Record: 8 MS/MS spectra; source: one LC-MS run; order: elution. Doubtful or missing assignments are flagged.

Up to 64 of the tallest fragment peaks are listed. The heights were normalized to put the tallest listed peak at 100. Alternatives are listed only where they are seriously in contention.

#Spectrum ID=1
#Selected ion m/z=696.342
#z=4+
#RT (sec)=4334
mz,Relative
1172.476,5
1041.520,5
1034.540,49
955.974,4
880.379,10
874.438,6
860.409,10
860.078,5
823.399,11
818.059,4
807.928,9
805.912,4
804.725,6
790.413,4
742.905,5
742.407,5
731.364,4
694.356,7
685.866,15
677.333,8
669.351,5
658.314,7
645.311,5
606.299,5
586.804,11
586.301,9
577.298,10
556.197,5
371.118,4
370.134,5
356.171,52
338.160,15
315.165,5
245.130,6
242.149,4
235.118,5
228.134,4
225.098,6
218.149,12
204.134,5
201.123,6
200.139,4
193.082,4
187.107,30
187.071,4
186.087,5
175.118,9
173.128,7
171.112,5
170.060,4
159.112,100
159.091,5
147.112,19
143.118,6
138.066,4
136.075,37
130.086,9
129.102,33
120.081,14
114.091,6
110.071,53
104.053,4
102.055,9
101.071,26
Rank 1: SVQGSDQGLYHC[Carbamidomethyl]IATENSFKQTIAK
Certainty: fairly confident, 90%
Matched peaks: 147.112 is y1 +K, 218.149 is y2 +A, 669.351 is y12++, 805.912 is y14++ +C[Carbamidomethyl]I, 874.438 is y15++ +H, 955.974 is y16++ +Y, 694.356 is y18+++ +GL, 823.399 is y22+++, 187.107 is b2 +SV, 315.165 is b3 +Q, 129.102 is y1-H2O, 130.086 is y1-NH3, 200.139 is y2-H2O, 201.123 is y2-NH3, 159.112 is a2, 143.118 is internal-GL-CO, 171.112 is internal-GL, 186.087 is internal-QG, 228.134 is internal-VQ, 101.071 is Imm-Q, 102.055 is Imm-E, 110.071 is Imm-H, 120.081 is Imm-F, 136.075 is Imm-Y

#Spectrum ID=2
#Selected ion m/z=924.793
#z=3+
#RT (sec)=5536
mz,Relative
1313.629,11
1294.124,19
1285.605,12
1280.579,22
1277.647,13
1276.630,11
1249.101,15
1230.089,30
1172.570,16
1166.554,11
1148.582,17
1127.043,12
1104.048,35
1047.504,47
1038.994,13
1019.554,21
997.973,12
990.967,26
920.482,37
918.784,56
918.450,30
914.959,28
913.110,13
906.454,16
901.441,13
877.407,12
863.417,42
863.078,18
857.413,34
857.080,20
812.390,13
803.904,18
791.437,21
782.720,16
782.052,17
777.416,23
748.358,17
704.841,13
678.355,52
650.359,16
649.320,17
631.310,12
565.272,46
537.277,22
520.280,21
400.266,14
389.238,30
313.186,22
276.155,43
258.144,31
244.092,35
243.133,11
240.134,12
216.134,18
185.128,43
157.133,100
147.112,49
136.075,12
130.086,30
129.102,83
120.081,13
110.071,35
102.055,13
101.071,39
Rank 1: AIQDHLLEVEQSKDQMEKEMLEK at M+1
Certainty: fairly confident, 90%
Matched peaks: 147.112 is y1 +K, 276.155 is y2 +E, 389.238 is y3 +L, 520.280 is y4 +M, 649.320 is y5 +E, 777.416 is y6 +K, 906.454 is y7 +E, 1280.579 is y10 +DQM, 704.841 is y11++ +K, 748.358 is y12++ +S, 812.390 is y13++ +Q, 990.967 is y16++ +EVE, 1047.504 is y17++ +L, 1104.048 is y18++ +L, 1172.570 is y19++ +H, 1230.089 is y20++ +D, 1294.124 is y21++ +Q, 863.078 is y21+++, 185.128 is b2 +AI, 313.186 is b3 +Q, 565.272 is b5 +DH, 678.355 is b6 +L, 791.437 is b7 +L, 920.482 is b8 +E, 1019.554 is b9 +V, 1148.582 is b10 +E, 803.904 is b14++, 997.973 is b17++ +QME, 129.102 is y1-H2O, 130.086 is y1-NH3, 258.144 is y2-H2O, 631.310 is y5-H2O, 1038.994 is y17-NH3++, 1285.605 is y21-NH3++, 157.133 is a2, 537.277 is a5, 650.359 is a6, 918.450 is precursor-H2O+++, 918.784 is precursor-NH3+++, 216.134 is internal-SK, 243.133 is internal-LE, 244.092 is internal-QD, 101.071 is Imm-Q, 102.055 is Imm-E, 110.071 is Imm-H, 863.417 is y21+++ isotope

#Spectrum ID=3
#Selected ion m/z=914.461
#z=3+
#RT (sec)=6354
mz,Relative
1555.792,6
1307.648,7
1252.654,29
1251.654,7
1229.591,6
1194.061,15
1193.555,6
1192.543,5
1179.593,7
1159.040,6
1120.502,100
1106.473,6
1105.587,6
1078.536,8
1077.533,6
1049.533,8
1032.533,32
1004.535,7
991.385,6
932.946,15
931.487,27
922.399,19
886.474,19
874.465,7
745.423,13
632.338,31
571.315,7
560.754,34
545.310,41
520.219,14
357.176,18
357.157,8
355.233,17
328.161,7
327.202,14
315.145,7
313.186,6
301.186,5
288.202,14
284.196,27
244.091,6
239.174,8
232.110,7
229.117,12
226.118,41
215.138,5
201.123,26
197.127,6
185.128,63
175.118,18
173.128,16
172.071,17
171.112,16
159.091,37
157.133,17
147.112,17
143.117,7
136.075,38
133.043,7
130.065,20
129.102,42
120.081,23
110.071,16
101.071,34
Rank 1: IAVAAQNC[Carbamidomethyl]YKVTN[Deamidated]GAFTGEISPGMIK
Certainty: leaning, 70%
Could also be: IAVAAQN[Deamidated]C[Carbamidomethyl]YKVTNGAFTGEISPGMIK (doubtful, 10%); IAVAAQ[Deamidated]NC[Carbamidomethyl]YKVTNGAFTGEISPGMIK (doubtful, 5%)
Matched peaks for the leading candidate: 147.112 is y1 +K, 545.310 is y5, 632.338 is y6 +S, 745.423 is y7 +I, 874.465 is y8 +E, 931.487 is y9 +G, 1032.533 is y10 +T, 1179.593 is y11 +F, 1307.648 is y13 +GA, 1194.061 is y22++, 1229.591 is y23++ +A, 185.128 is b2 +IA, 284.196 is b3 +V, 355.233 is b4 +A, 129.102 is y1-H2O, 157.133 is a2, 244.091 is internal-N[Deamidated]GA, 313.186 is internal-AVAA, 101.071 is Imm-Q, 120.081 is Imm-F, 133.043 is Imm-C(cam), 136.075 is Imm-Y

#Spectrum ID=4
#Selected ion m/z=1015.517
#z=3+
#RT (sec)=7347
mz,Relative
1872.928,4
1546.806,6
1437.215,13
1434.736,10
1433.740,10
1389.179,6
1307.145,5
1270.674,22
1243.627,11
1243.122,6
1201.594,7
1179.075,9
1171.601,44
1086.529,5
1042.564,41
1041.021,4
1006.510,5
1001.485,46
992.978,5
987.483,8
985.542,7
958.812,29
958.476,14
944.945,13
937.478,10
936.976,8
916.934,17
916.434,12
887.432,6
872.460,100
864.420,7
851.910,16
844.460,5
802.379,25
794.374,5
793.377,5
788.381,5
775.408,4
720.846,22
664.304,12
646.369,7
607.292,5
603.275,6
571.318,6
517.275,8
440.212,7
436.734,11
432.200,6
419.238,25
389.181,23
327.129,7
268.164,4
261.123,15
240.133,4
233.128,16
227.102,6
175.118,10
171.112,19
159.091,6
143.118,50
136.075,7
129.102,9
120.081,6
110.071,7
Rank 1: AVPYQKFEAHPNDLYVEGLPENIPFR at M+1
Certainty: fairly confident, 90%
Matched peaks: 175.118 is y1 +R, 419.238 is y3 +PF, 646.369 is y5 +NI, 775.408 is y6 +E, 872.460 is y7 +P, 436.734 is y7++, 985.542 is y8 +L, 1042.564 is y9 +G, 1270.674 is y11 +VE, 1433.740 is y12 +Y, 1546.806 is y13 +L, 1041.021 is y18++, 1179.075 is y20++ +FE, 1243.122 is y21++ +K, 1307.145 is y22++ +Q, 1437.215 is y24++ +PY, 958.476 is y24+++, 171.112 is b2 +AV, 268.164 is b3 +P, 887.432 is b15++, 1872.928 is b16 +V, 1001.485 is b17++ +E, 1086.529 is b19++ +GL, 992.978 is b17-NH3++, 143.118 is a2, 227.102 is internal-PE, 233.128 is internal-PY-CO, 261.123 is internal-PY, 327.129 is internal-PND, 389.181 is internal-PYQ, 440.212 is internal-PNDL, 517.275 is internal-PYQK, 603.275 is internal-PNDLY, 110.071 is Imm-H, 120.081 is Imm-F, 136.075 is Imm-Y, 958.812 is y24+++ isotope, 1243.627 is y21++ isotope, 1434.736 is y12 isotope

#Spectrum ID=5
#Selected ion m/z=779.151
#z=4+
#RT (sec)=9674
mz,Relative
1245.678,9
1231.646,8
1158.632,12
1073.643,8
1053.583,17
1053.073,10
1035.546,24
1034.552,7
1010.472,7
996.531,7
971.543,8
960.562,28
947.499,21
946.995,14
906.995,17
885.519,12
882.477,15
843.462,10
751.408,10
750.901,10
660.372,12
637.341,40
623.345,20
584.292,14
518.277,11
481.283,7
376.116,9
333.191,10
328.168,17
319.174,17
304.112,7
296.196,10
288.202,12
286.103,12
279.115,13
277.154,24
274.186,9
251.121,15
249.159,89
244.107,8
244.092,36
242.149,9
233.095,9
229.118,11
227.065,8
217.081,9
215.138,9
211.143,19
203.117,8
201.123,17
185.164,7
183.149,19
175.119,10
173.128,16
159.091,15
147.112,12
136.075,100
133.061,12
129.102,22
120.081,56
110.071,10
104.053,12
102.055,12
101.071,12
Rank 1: YLDQMEDLYEDFHIVKLPLLPHEVR at M+1
Certainty: fairly confident, 90%
Matched peaks: 175.119 is y1 +R, 274.186 is y2 +V, 637.341 is y5 +PHE, 319.174 is y5++, 960.562 is y8 +PLL, 1073.643 is y9 +L, 971.543 is y16++, 1053.073 is y17++ +Y, 1231.646 is y20++ +EDL, 277.154 is b2 +YL, 1158.632 is y19-NH3++, 249.159 is a2, 183.149 is internal-LP-CO, 201.123 is internal-LD-CO, 211.143 is internal-LP, 229.118 is internal-LD, 244.092 is internal-DQ, 376.116 is internal-MED, 101.071 is Imm-Q, 102.055 is Imm-E, 104.053 is Imm-M, 110.071 is Imm-H, 120.081 is Imm-F, 136.075 is Imm-Y, 1053.583 is y17++ isotope

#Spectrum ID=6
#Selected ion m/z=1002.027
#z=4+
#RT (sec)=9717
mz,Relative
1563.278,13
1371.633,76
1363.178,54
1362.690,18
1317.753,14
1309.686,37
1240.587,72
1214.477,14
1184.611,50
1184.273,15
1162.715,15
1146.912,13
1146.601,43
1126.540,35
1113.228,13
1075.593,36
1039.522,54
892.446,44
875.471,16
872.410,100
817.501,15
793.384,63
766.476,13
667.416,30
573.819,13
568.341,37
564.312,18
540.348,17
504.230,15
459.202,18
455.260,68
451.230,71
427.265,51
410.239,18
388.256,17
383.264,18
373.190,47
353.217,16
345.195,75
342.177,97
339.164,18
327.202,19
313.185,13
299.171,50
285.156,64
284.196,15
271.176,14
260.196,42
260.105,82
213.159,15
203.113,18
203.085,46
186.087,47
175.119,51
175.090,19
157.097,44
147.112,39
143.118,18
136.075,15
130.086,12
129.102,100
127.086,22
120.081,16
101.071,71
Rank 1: GVQGIIVVNTEGIPIKSTMDNPTTTQYASLMHSFILK at M+1
Certainty: leaning, 75%
Could also be: GVQGIIVVNTEGIPIKSTMDN[Deamidated]PTTTQYASLMHSFILK (doubtful, 10%)
Matched peaks for the leading candidate: 147.112 is y1 +K, 260.196 is y2 +L, 875.471 is y7, 1075.593 is y9 +SL, 573.819 is y10++ +A, 1309.686 is y11 +Y, 1362.690 is y24++, 1113.228 is y30+++, 157.097 is b2 +GV, 285.156 is b3 +Q, 342.177 is b4 +G, 455.260 is b5 +I, 568.341 is b6 +I, 667.416 is b7 +V, 766.476 is b8 +V, 130.086 is y1-NH3, 129.102 is a2, 427.265 is a5, 540.348 is a6, 284.196 is internal-GII, 299.171 is internal-QGI, 313.185 is internal-VVN, 383.264 is internal-GIIV, 101.071 is Imm-Q, 120.081 is Imm-F, 136.075 is Imm-Y

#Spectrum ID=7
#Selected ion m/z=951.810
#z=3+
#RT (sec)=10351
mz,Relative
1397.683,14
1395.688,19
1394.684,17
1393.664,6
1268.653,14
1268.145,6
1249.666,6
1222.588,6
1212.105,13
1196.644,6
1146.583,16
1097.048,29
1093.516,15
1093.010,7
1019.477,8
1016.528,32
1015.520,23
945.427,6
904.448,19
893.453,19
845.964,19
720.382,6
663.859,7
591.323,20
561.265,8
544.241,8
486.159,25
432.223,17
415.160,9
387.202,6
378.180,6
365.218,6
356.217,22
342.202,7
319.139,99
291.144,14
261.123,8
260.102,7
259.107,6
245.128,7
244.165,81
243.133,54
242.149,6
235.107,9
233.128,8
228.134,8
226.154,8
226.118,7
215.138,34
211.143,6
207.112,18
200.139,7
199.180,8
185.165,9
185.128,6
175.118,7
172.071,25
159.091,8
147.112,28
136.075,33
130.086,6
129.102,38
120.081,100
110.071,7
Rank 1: NGFLEVYPFTLVADVNADRNMEIPK at M+1
Certainty: fairly confident, 90%
Matched peaks: 147.112 is y1 +K, 244.165 is y2 +P, 893.453 is y16++, 1015.520 is y18++ +PF, 1097.048 is y19++ +Y, 1146.583 is y20++ +V, 172.071 is b2 +NG, 319.139 is b3 +F, 432.223 is b4 +L, 561.265 is b5 +E, 129.102 is y1-H2O, 130.086 is y1-NH3, 226.154 is y2-H2O, 544.241 is b5-NH3, 291.144 is a3, 211.143 is internal-IP, 215.138 is internal-TL, 233.128 is internal-YP-CO, 243.133 is internal-LE, 245.128 is internal-PF, 261.123 is internal-YP, 342.202 is internal-LEV, 120.081 is Imm-F, 136.075 is Imm-Y

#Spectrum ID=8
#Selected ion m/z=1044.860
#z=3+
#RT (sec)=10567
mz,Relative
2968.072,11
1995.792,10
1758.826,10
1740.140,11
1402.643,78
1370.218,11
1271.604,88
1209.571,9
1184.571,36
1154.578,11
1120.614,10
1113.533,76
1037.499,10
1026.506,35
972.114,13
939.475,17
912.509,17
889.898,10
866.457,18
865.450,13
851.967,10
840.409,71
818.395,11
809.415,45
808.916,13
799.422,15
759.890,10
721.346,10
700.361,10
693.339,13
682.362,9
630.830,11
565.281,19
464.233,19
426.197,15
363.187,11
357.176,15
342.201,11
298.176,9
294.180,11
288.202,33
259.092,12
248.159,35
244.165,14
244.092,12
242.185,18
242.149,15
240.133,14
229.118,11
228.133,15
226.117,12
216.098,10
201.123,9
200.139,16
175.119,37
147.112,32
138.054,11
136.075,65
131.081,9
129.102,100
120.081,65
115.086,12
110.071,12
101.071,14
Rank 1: LKSENQVLGQYIENLMSASSVFQTTDTK at M+1
Certainty: fairly confident, 90%
Matched peaks: 147.112 is y1 +K, 248.159 is y2 +T, 363.187 is y3 +D, 464.233 is y4 +T, 565.281 is y5 +T, 693.339 is y6 +Q, 840.409 is y7 +F, 939.475 is y8 +V, 1026.506 is y9 +S, 1113.533 is y10 +S, 1184.571 is y11 +A, 1271.604 is y12 +S, 1402.643 is y13 +M, 1758.826 is y16 +ENL, 242.185 is b2 +LK, 700.361 is b6, 799.422 is b7 +V, 912.509 is b8 +L, 630.830 is b11++ +GQY, 808.916 is b14++ +IEN, 865.450 is b15++ +L, 129.102 is y1-H2O, 200.139 is internal-QV-CO, 216.098 is internal-EN-CO, 228.133 is internal-QV, 244.092 is internal-EN, 357.176 is internal-IEN, 101.071 is Imm-Q, 120.081 is Imm-F, 136.075 is Imm-Y, 809.415 is b14++ isotope

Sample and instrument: Sample from Homo sapiens. Conditions of this sample: method: strong cation exchange fractionation; extract: strong cation exchange peptide fraction; fraction: SCX fraction X. Protease: trypsin. Peptide fragmentation: HCD.